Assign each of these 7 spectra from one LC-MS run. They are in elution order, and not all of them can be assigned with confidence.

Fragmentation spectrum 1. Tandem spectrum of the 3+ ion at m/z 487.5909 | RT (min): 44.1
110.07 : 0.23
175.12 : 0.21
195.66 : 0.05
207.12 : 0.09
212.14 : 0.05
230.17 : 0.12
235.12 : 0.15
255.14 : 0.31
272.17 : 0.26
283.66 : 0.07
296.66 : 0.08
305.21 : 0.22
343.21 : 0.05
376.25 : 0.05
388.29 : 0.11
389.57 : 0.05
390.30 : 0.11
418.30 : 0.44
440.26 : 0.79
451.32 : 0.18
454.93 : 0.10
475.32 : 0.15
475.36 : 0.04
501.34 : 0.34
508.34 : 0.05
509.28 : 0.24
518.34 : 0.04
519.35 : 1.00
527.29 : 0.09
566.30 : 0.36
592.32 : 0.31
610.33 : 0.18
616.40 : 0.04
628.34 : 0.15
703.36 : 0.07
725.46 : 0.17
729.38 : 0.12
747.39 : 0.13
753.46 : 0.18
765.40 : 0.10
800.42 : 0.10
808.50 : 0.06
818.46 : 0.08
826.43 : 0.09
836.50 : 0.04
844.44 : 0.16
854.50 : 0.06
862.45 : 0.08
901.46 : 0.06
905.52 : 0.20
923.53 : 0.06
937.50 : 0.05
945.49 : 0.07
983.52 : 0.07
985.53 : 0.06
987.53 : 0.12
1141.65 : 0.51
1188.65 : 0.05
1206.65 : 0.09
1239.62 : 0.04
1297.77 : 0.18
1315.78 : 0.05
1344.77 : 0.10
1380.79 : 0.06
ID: [TMTpro]-ITPHTS[Phospho]PAPR - moderate, 80%; or [TMTpro]-ITPHT[Phospho]SPAPR - very weak, 15%
The fragments leave the site open.
Peak annotations under the best match: 519.35 = b2, 440.26 = y4, 418.30 = b1, 501.34 = b2-H2O, 255.14 = y2-NH3, 272.17 = y2, 509.28 = y5-H3PO4, 110.07 = imm(H), 305.21 = tag ion, 175.12 = y1, 610.33 = y6-H3PO4, 753.46 = b4, 725.46 = a4, 844.44 = y8-H3PO4, 235.12 = PH internal, 747.39 = y7-H3PO4, 390.30 = a1, 454.93 = precursor-H3PO4³⁺, 207.12 = PH-CO internal, 945.49 = y9-H3PO4, 854.50 = b5, 923.53 = b6-H3PO4, 343.21 = y3, 836.50 = b5-H2O, 616.40 = b3

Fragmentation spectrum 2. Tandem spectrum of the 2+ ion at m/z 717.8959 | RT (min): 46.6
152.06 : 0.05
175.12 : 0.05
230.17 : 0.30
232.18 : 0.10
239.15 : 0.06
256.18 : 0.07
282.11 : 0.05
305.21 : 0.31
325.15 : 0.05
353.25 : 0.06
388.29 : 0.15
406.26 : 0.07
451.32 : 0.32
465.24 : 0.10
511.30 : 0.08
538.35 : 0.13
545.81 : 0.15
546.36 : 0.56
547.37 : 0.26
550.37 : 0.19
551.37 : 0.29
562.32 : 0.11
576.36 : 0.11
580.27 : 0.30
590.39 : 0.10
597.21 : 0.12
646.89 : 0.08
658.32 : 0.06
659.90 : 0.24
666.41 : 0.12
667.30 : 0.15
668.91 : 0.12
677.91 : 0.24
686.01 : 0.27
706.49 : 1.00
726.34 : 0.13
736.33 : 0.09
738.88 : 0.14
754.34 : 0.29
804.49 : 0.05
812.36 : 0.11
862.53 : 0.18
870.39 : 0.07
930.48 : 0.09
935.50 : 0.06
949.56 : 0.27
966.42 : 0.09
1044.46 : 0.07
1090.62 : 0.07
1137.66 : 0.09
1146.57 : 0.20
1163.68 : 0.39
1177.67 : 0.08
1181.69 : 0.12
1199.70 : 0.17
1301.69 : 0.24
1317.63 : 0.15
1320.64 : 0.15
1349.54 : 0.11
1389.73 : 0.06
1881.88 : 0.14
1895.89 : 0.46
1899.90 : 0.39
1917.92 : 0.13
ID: [TMTpro]-TS[Phospho]PVQSK[TMTpro] - strong, 90%
Peak annotations: 451.32 = y1, 305.21 = tag ion, 862.53 = y5, 538.35 = y2, 668.91 = precursor-H3PO4²⁺, 666.41 = y3, 406.26 = b1

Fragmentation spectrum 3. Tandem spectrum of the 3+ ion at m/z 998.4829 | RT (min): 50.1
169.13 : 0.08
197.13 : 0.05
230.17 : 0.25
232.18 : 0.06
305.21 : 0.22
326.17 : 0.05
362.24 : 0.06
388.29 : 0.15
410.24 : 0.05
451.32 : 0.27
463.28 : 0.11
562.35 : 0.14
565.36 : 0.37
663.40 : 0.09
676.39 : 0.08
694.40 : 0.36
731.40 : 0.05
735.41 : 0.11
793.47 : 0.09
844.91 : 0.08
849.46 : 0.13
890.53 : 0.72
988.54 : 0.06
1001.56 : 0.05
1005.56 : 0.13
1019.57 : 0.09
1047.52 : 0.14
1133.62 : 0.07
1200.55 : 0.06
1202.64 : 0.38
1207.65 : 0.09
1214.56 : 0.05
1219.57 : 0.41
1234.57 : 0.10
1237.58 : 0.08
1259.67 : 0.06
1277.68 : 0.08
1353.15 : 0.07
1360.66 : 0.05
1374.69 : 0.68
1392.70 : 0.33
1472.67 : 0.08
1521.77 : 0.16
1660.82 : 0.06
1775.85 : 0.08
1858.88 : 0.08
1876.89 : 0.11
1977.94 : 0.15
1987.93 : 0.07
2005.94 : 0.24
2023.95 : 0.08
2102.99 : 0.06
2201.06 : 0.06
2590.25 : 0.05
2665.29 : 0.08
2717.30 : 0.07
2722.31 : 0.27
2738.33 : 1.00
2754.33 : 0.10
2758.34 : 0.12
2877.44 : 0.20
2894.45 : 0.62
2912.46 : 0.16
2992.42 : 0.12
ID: [TMTpro]-GTVTGERQS[Phospho]GDGQESTEPVENK[TMTpro] - very strong, 99%
Peak annotations: 890.53 = y5, 1374.69 = b11-H3PO4, 1202.64 = b9-H3PO4, 565.36 = y2, 694.40 = y3, 451.32 = y1, 2005.94 = b17-H3PO4, 305.21 = tag ion, 1521.77 = y11, 562.35 = b3, 1005.56 = b7, 849.46 = b6, 1876.89 = b16-H3PO4, 463.28 = b2, 1019.57 = y6, 1207.65 = y8, 663.40 = b4, 793.47 = y4, 676.39 = y3-H2O, 844.91 = b14-H3PO4²⁺, 1472.67 = b11, 169.13 = PV-CO internal, 1775.85 = b15-H3PO4, 1133.62 = b8, 362.24 = b1, 988.54 = b7-NH3, 2102.99 = b18-H3PO4, 1259.67 = b10-H3PO4, 326.17 = EPV internal, 197.13 = PV internal, 1001.56 = y6-H2O

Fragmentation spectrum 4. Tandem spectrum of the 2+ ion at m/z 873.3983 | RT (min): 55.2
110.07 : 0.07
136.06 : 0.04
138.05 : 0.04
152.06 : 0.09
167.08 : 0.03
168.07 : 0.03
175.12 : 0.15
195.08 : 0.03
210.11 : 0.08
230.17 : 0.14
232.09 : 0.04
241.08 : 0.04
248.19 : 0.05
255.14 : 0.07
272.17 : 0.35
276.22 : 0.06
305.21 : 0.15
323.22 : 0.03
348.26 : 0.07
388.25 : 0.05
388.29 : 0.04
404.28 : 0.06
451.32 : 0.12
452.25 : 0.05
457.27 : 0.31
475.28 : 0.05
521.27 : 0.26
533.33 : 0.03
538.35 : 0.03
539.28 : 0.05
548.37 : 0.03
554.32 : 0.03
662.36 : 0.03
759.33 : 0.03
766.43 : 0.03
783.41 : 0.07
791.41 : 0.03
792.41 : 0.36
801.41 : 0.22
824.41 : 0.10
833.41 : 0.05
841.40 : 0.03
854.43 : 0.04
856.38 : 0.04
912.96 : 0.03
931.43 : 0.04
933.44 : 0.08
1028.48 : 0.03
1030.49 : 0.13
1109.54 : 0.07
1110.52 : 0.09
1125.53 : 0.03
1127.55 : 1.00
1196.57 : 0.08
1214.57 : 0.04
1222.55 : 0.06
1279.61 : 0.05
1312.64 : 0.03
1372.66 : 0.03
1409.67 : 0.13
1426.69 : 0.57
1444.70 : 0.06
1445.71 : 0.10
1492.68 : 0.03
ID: [TMTpro]-M[Oxidation]S[Phospho]PPPSSFNEPR - very strong, 99%
Peak annotations: 1127.55 = y10, 272.17 = y2, 521.27 = b2-H3PO4, 305.21 = tag ion, 175.12 = y1, 1030.49 = y9, 824.41 = precursor-H3PO4²⁺, 1110.52 = y10-NH3, 1196.57 = y11-H3PO4, 933.44 = y8, 1109.54 = y10-H2O, 255.14 = y2-NH3, 452.25 = b1, 841.40 = precursor-CH4SO²⁺

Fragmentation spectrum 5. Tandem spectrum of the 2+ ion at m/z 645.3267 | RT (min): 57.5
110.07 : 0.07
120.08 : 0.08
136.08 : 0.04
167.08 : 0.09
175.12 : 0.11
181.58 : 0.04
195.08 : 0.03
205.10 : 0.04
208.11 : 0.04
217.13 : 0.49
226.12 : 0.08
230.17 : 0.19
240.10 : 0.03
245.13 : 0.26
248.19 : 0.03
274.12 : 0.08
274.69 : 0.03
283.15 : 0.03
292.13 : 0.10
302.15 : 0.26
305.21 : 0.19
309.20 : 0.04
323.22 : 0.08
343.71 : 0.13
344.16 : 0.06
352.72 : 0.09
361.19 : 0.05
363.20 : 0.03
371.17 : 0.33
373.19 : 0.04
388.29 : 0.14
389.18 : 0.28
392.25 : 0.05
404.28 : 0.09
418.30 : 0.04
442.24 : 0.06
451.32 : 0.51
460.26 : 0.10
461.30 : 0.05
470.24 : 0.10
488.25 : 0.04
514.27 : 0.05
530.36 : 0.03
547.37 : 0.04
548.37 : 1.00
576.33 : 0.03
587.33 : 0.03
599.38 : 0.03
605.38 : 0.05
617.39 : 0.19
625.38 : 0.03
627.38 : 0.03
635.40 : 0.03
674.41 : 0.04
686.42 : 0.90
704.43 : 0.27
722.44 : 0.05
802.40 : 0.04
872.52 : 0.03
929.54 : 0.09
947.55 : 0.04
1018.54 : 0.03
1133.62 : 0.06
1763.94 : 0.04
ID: [Acetyl]-GQLFSS[Phospho]PK[TMTpro] - moderate, 75%; or [Acetyl]-GQLFS[Phospho]SPK[TMTpro] - very weak, 25%
The fragments leave the site open.
Peak annotations under the best match: 548.37 = y2, 451.32 = y1, 704.43 = y4-H3PO4, 617.39 = y3-H3PO4, 305.21 = tag ion, 460.26 = a4, 470.24 = b4-H2O, 352.72 = y4-H3PO4²⁺, 120.08 = imm(F), 488.25 = b4, 802.40 = y4, 530.36 = y2-H2O

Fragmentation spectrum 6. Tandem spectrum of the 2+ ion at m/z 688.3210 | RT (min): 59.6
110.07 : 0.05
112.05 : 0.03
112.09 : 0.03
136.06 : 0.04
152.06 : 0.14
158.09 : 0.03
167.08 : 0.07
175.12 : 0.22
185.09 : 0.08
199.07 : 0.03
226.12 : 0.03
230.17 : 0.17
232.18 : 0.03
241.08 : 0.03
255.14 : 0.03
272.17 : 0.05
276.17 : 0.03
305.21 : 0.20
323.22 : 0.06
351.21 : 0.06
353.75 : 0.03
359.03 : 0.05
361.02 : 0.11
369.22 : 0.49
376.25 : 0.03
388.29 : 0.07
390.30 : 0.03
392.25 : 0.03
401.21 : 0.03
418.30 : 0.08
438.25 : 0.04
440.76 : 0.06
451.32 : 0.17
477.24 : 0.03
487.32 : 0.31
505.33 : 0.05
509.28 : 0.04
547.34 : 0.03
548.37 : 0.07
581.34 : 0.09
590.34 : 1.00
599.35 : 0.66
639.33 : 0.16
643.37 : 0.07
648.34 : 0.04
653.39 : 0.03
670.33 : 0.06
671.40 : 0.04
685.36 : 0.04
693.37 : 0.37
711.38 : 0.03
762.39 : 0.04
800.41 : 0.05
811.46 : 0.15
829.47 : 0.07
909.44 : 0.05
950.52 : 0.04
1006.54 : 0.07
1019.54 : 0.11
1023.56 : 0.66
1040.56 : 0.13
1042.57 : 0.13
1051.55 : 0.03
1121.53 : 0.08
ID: [TMTpro]-LS[Phospho]PSAS[Phospho]PPR - strong, 90%
Peak annotations: 369.22 = y3, 693.37 = y7-H3PO4, 487.32 = b2-H3PO4, 175.12 = y1, 305.21 = tag ion, 639.33 = precursor-H3PO4²⁺, 418.30 = b1, 351.21 = y3-H2O, 909.44 = b6-H3PO4, 272.17 = y2, 671.40 = b4-H3PO4, 509.28 = y5-H3PO4, 438.25 = y4-H3PO4, 158.09 = y1-NH3, 112.09 = imm(R-NH3), 390.30 = a1, 255.14 = y2-NH3

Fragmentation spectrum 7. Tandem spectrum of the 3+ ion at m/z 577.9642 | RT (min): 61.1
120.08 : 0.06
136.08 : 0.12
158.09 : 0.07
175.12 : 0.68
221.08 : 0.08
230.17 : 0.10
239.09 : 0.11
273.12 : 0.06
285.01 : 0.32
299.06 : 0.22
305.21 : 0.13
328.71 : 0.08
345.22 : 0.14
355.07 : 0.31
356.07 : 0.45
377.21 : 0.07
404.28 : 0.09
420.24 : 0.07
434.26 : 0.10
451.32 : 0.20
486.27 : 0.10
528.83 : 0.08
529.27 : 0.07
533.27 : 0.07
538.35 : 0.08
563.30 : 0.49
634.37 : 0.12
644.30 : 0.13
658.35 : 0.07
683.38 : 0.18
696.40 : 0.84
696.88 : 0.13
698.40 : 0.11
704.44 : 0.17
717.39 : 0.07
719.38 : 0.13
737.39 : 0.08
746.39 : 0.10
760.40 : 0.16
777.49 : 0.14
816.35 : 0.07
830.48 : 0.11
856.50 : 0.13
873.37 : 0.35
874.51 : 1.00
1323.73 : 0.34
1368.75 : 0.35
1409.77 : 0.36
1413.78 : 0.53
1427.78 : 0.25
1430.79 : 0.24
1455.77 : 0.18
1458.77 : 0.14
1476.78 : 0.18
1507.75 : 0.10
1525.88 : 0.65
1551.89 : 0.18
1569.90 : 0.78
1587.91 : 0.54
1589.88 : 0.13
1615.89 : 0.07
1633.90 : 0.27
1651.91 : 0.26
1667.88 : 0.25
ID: [TMTpro]-VSGRTS[Phospho]PLM[Oxidation]LDR - moderate, 80%; or [TMTpro]-VSGRT[Phospho]SPLM[Oxidation]LDR - very weak, 10%
The fragments leave the site open.
Peak annotations under the best match: 874.51 = b6-H3PO4, 696.40 = y6-CH4SO, 175.12 = y1, 704.44 = b4, 760.40 = y6, 305.21 = tag ion, 486.27 = y4-CH4SO, 404.28 = b1, 158.09 = y1-NH3, 273.12 = y2-NH3

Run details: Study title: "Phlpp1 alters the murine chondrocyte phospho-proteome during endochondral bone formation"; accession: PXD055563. Derived from Mus musculus. The sample: material: chondrocytes; extract: phosphopeptide enriched (Fe-NTA); fraction: 09. The protease used was trypsin. Instrument of acquisition: Orbitrap Fusion Lumos.